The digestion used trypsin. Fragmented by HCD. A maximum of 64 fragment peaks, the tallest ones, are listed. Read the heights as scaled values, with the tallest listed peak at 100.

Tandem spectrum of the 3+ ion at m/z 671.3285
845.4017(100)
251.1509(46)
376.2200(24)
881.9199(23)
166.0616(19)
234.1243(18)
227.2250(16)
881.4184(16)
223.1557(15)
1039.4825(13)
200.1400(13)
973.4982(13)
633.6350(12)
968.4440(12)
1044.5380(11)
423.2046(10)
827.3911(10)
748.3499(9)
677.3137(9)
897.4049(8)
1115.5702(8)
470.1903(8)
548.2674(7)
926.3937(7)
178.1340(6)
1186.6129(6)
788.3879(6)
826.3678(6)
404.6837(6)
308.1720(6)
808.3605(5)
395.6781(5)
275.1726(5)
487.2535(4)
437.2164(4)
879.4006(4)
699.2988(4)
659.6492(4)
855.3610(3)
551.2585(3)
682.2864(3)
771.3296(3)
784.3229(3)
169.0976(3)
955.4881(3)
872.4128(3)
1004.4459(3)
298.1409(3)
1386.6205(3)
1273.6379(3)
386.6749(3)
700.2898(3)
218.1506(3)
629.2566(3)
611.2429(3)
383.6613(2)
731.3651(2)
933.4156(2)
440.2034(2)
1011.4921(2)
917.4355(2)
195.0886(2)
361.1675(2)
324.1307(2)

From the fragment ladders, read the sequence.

Precursor m/z 671.3285, charge 3+, neutral mass 2010.964 Da.

Start at 19.018 (water plus a proton) and follow the y series from the C-terminus:
y2 218.1506: +199.1328 = a gap that may be A + K (this step gives no order)
y3 275.1726: +57.0220 = G
y4 376.2200: +101.0474 = T
y6 548.2674: +172.0474 = a gap that may be D + G (this step gives no order)
y7 677.3137: +129.0463 = E
y8 748.3499: +71.0362 = A
y9 845.4017: +97.0518 = P
y10 973.4982: +128.0965 = K
y11 1044.5380: +71.0398 = A
y12 1115.5702: +71.0322 = A
y13 1186.6129: +71.0427 = A
y14 1273.6379: +87.0250 = S
The last y ion falls 738.33 short of MH+, which corresponds to an unassigned stretch

The b ladder begins at 1.007 (a proton) and is read from the N-terminus:
b2 251.1509: +250.1436 = a gap that may be H + L/I (this step gives no order)
b3 308.1720: +57.0211 = G
b4 437.2164: +129.0444 = E
b(n) 551.2585: +114.0421 = a gap consistent with N, or G + G
b(n) 826.3678: +275.1093 = a gap that may be F + Q, or M(+15.99) + Q (this step gives no order)
b(n) 897.4049: +71.0371 = A
b(n) 968.4440: +71.0391 = A
b(n) 1039.4825: +71.0385 = A

The complement of y 1273.6379 lies 188.08 from b 551.2585: a gap that may be G + M, or S + T (this step gives no order)

These steps get as far as (250.1436 Da)GE(114.0421 Da)(188.08 Da)SAAAKPAE(172.0474 Da)TG(199.1328 Da), leaving the gaps open.

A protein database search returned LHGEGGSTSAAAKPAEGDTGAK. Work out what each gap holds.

LH weighs 250.143, for the gap of 250.1436.
GG weighs 114.043, for the gap of 114.0421.
ST weighs 188.080, for the gap of 188.08.
GD weighs 172.048, for the gap of 172.0474.
AK weighs 199.132, for the gap of 199.1328.
Peptide mass: 2010.961 Da (calculated).

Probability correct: 99%
Peak identities: [(218.1506, "y2"), (275.1726, "y3"), (376.2200, "y4"), (548.2674, "y6"), (677.3137, "y7"), (748.3499, "y8"), (845.4017, "y9"), (423.2046, "y9++"), (973.4982, "y10"), (487.2535, "y10++"), (1044.5380, "y11"), (1115.5702, "y12"), (1186.6129, "y13"), (1273.6379, "y14"), (731.3651, "y16++"), (788.3879, "y18++"), (881.4184, "y20++"), (633.6350, "y21+++"), (251.1509, "b2"), (308.1720, "b3"), (437.2164, "b4"), (551.2585, "b6"), (826.3678, "b9"), (897.4049, "b10"), (968.4440, "b11"), (1039.4825, "b12"), (200.1400, "y2-H2O"), (827.3911, "y9-H2O"), (955.4881, "y10-H2O"), (872.4128, "y20-H2O++"), (361.1675, "b8-H2O++"), (808.3605, "b9-H2O"), (404.6837, "b9-H2O++"), (879.4006, "b10-H2O"), (440.2034, "b10-H2O++"), (223.1557, "a2"), (1011.4921, "a12"), (169.0976, "int. PA"), (195.0886, "int. HG"), (298.1409, "int. PAE"), (324.1307, "int. HGE"), (470.1903, "int. PAEGD"), (881.9199, "y20++ iso1")]